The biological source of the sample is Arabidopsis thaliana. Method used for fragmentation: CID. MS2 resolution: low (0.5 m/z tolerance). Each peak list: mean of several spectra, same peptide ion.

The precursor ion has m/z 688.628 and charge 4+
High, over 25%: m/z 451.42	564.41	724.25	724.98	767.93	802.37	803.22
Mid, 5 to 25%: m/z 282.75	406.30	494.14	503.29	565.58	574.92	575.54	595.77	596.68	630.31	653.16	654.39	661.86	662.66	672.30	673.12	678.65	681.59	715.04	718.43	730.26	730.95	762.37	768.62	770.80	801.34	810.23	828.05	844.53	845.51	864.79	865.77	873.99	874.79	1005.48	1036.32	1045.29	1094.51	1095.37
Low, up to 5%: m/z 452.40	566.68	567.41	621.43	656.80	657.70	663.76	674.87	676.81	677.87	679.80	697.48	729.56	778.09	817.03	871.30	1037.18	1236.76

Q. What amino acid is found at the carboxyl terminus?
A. Lysine (K).

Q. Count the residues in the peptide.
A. 20 residues in total.

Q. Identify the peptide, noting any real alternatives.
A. [iTRAQ8plex]-TPQC[Carbamidomethyl]TIQGSIGRPGDDTVLK[iTRAQ8plex]
Certainty: 99%
Competing matches: none

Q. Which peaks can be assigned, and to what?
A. 451.42 y1, 564.41 y2, 282.75 y2^2, 574.92 y8^2, 653.16 y9^2, 681.59 y10^2, 810.23 y13^2, 873.99 y14^2, 406.30 b1, 503.29 b2, 1005.48 b6, 724.25 b11^2, 802.37 b12^2, 1045.29 b17^2, 1094.51 b18^2, 1036.32 b17-18^2, 452.40 y1 isotope, 565.58 y2 isotope